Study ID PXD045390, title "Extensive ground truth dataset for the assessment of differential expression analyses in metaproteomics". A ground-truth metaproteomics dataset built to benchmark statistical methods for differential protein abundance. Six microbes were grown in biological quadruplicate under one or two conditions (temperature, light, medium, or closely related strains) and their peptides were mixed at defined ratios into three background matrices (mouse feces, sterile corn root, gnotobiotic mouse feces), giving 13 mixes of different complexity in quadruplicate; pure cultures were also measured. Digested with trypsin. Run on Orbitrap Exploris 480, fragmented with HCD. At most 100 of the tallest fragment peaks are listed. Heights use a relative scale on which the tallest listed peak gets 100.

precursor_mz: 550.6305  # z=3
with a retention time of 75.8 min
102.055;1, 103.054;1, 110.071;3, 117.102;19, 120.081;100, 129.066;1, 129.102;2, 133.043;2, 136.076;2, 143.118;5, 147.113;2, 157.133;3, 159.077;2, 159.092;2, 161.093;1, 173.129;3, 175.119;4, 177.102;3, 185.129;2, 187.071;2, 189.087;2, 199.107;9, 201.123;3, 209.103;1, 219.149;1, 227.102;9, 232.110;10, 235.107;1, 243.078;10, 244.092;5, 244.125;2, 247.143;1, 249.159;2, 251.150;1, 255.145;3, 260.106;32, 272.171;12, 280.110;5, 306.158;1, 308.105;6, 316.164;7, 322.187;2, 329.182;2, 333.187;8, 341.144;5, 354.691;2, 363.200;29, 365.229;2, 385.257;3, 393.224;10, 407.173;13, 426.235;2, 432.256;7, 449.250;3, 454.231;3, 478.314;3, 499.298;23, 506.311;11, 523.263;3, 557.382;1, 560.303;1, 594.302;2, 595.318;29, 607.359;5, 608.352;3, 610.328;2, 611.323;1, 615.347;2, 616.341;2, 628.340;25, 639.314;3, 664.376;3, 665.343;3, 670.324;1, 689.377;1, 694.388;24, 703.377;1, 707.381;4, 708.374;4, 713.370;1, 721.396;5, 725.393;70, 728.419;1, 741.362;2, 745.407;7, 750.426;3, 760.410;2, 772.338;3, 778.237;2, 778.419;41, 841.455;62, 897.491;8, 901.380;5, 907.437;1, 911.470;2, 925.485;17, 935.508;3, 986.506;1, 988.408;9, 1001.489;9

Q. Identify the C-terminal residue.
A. The residue is arginine (R).

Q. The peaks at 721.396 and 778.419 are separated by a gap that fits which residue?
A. Here the gap is 57.023, a match for glycine (G) with its residue mass of 57.021.

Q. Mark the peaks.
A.
ion	m/z
Imm-E	102.055
Imm-H	110.071
Imm-F	120.081
a2	157.133
internal TG	159.077
y1	175.119
b2	185.129
internal PE-28	199.107
internal AH	209.103
internal PE	227.102
internal EN	244.092
internal HI	251.150
y2-17	255.145
y2	272.171
y5-17^2	306.158
internal LAH	322.187
internal ITGG	329.182
internal PEN	341.144
y6-17^2	354.691
y6^2	363.200
a4	365.229
y3	385.257
b4	393.224
internal PENI	454.231
a5	478.314
y4	499.298
b5	506.311
b6	607.359
y5-18	610.328
y5	628.340
b7	664.376
y6-18	707.381
y6-17	708.374
b8	721.396
y6	725.393
a9	750.426
b9-18	760.410
b9	778.419
a10	897.491
y8-18	911.470
b10	925.485
y9	986.506

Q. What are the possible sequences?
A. ALAHITGGGFPENIPR [high]
Likely interfering peptide: VC[+57.0215]FVYVGTR/2 at m/z 550.78, with b2 260.106, y3 333.187, b3 407.173, y4 432.256, y5 595.318, y6 694.388, y7 841.455, y8 1001.489